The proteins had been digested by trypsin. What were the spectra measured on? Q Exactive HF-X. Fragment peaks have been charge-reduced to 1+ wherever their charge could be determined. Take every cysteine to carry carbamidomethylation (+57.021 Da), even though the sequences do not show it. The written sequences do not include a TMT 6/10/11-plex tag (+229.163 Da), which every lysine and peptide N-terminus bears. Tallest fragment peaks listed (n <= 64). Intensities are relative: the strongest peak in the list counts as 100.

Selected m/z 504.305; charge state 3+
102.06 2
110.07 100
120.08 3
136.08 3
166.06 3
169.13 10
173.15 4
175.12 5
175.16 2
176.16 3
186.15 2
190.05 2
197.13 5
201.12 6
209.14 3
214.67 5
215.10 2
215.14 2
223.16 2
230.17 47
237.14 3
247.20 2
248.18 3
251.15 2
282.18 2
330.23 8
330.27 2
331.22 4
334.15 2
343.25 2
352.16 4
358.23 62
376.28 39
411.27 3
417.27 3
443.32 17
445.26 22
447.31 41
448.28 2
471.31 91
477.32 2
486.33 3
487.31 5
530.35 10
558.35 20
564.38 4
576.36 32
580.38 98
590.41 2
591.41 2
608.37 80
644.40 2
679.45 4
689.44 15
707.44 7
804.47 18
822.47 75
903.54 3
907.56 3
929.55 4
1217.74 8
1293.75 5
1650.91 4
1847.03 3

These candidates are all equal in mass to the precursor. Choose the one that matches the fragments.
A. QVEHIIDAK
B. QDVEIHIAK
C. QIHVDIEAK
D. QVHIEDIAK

(C)
The b and y ions that match come to 3 for A, 3 for B, 11 for C and 5 for D.

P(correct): 99%
Interpreted peaks:
imm. H	110.07
a3	580.38
b2	471.31
b3	608.37
b5	822.47
b1	358.23
tag ion	230.17
y2	447.31
y1	376.28
y3	576.36
y3-H2O	558.35
y5	804.47
a2	443.32
y4	689.44
a1	330.23
b4	707.44
int(HVD)	352.16
a4	679.45
y6	903.54
int(HV)	237.14
int(HV-CO)	209.14
int(VD)	215.10
imm. E	102.06
int(IH-CO)	223.16
int(IH)	251.15